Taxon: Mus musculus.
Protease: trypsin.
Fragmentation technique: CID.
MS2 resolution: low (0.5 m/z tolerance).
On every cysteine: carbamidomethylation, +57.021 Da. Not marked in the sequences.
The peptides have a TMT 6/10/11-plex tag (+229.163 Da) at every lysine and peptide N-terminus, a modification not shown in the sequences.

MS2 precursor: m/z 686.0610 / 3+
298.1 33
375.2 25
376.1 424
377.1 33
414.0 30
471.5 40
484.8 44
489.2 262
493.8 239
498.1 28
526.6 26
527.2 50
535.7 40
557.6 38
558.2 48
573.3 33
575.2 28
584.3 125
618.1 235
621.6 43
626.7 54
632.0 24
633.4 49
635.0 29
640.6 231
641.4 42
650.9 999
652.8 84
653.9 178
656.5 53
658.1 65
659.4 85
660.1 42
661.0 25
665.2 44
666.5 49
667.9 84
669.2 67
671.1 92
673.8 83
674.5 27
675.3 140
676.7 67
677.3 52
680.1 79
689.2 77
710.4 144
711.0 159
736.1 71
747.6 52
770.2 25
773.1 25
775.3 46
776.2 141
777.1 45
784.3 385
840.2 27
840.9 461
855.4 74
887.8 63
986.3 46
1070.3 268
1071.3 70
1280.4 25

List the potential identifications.
IAIENGDQPLSAELK (confidence 99%)

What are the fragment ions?
b14++: 840.9
y1: 376.1
b13++: 784.3
b8: 1070.3
y2: 489.2
y7++: 493.8
y3: 618.1
b10++: 640.6
b12-H2O++: 711.0
y5: 776.2
b11-H2O++: 675.3
b9++: 584.3
y4: 689.2
b8 iso1: 1071.3
b3: 527.2
y7: 986.3
y5 iso1: 777.1
b8++: 535.7
y8++: 557.6
y1 iso1: 377.1
b5: 770.2
b10: 1280.4

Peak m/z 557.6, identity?
m/z 557.6 represents y8++, namely the last 8 residues (QPLSAELK), charge 2+.

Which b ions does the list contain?
b3, b5, b8, b9, b10, b13 and b14.